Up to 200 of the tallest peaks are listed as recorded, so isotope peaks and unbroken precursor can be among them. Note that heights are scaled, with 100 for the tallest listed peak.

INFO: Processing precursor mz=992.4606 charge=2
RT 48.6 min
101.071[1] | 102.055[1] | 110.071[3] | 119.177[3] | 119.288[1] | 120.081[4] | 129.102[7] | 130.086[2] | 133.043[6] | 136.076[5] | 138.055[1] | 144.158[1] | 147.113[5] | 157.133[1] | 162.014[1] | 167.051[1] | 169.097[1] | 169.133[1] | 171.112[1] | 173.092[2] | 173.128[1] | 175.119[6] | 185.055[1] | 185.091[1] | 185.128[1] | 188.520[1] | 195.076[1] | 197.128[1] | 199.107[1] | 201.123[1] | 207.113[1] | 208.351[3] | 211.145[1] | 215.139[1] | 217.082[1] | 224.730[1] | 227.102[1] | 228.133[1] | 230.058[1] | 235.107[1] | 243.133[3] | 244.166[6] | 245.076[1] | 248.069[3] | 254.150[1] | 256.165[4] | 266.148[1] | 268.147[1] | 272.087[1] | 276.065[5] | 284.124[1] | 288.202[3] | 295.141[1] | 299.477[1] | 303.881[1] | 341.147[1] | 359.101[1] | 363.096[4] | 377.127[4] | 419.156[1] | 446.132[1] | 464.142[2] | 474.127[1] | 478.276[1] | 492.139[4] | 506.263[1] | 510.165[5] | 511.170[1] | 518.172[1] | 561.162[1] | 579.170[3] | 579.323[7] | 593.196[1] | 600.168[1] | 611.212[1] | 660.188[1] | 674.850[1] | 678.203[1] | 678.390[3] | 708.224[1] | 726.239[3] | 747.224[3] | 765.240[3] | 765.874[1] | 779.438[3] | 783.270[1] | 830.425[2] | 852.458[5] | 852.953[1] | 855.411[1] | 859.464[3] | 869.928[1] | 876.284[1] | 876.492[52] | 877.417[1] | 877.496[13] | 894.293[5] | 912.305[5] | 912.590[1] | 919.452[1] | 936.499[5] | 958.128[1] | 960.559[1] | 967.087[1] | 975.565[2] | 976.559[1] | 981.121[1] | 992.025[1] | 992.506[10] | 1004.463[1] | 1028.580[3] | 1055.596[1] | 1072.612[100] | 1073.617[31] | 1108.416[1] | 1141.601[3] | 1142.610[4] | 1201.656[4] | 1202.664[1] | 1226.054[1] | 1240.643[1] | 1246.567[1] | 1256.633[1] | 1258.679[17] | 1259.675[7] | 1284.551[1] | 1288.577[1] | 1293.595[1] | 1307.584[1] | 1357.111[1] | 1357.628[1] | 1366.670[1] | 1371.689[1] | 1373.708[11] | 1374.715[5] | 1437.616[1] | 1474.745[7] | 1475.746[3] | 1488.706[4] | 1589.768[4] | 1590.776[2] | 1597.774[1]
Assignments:
175.119  y1 +R
288.202  y2 +L
478.276  y3 +W[+3.9949]
579.323  y4 +T
678.390  y5 +V
779.438  y6 +T
876.492  y7 +P
975.565  y8 +V
1072.612  y9 +P
1201.656  y10 +E
1258.679  y11 +G
1373.708  y12 +D
1474.745  y13 +T
1589.768  y14 +D
235.107  b2 +FS
510.165  b4 +C[+57.0215]D
611.212  b5 +T
726.239  b6 +D
912.305  b8 +GE
1108.416  b10 +PV
859.464  y7-NH3
1055.596  y9-NH3
377.127  b3-H2O
593.196  b5-H2O
708.224  b6-H2O
894.293  b8-H2O
207.113  a2
169.133  int. PV-CO
171.112  int. PT-CO
173.128  int. TV-CO
197.128  int. PV
199.107  int. PT
201.123  int. TV
217.082  int. DT
227.102  int. EP
230.058  int. SC[+57.0215]-H2O
248.069  int. SC[+57.0215]
276.065  int. C[+57.0215]D
284.124  int. GEP
363.096  int. SC[+57.0215]D
464.142  int. SC[+57.0215]DT
492.139  int. C[+57.0215]DTD
102.055  imm E
120.081  imm F
133.043  imm C(cam)
511.170  b4 iso1
877.496  y7 iso1
1073.617  y9 iso1
1202.664  y10 iso1
1259.675  y11 iso1
1374.715  y12 iso1
1475.746  y13 iso1
1590.776  y14 iso1
Ranked matches: {"FSC[+57.0215]DTDGEPVPTVTW[+3.9949]LR": "90%"}
Elemental formula: C86H130N22O30S | Mass error: +1.1 ppm | Matched intensity: 71% | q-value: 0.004 | From protein: Titin (TTN, Q8WZ42) | Location: 33507-33523 | Taxon: Homo sapiens | Neutral mass: 1982.907 Da

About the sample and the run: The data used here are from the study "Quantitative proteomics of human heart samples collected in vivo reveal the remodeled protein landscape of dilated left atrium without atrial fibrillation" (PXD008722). The sample was obtained from Homo sapiens. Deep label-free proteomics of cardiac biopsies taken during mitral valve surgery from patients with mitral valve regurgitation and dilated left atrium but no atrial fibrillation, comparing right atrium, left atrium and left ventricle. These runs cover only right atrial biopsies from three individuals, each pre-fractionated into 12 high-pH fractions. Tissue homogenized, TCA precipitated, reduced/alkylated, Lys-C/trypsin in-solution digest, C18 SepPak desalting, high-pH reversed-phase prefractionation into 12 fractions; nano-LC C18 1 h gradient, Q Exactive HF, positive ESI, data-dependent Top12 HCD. Sample details: material: right atrium biopsy; clinical group: mitral valve regurgitation; fraction: 4. The protease used was trypsin. Fragmentation method: HCD.